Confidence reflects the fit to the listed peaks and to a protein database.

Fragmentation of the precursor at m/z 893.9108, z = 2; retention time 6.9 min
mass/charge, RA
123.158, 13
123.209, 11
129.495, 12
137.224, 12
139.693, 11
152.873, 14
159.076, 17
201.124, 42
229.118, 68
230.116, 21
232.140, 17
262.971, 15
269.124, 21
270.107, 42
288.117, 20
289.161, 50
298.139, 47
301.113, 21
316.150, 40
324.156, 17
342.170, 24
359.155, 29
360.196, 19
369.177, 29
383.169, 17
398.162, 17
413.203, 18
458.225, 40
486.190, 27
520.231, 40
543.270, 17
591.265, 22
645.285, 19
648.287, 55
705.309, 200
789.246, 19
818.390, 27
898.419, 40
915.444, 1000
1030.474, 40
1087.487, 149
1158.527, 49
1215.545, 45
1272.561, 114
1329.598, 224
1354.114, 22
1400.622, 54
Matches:
- VESAAGGGAGDPLGGAC(+57.02)AGGR, probability 99%
Elemental formula: C70H115N25O28S
Calculated monoisotopic mass: 1785.8064 Da
Matched intensity: 89%
Backbone bonds with an ion: 18 of 20
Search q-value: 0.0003
Observed mass: 1785.807 Da
Residues whose order the peaks leave open: V1-E2, G20-R21
Fragment matches:
internal SA 159.076
a2 201.124
b2 229.118
y2 232.140
internal GDP 270.107
internal ESA 288.117
y3 289.161
b3-H2O 298.139
internal GAGD 301.113
b3 316.150
internal ESAA 359.155
y4 360.196
b4-H2O 369.177
b5 458.225
y5 520.231
y6 591.265
y7 648.287
y8 705.309
y9 818.390
y10-NH3 898.419
y10 915.444
y11 1030.474
y12 1087.487
y13 1158.527
y14 1215.545
y15 1272.561
y16 1329.598
y17 1400.622

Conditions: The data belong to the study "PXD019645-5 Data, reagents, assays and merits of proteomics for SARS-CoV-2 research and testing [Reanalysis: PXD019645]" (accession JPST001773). Proteolytic enzyme: trypsin. Instrument: Orbitrap Fusion Lumos.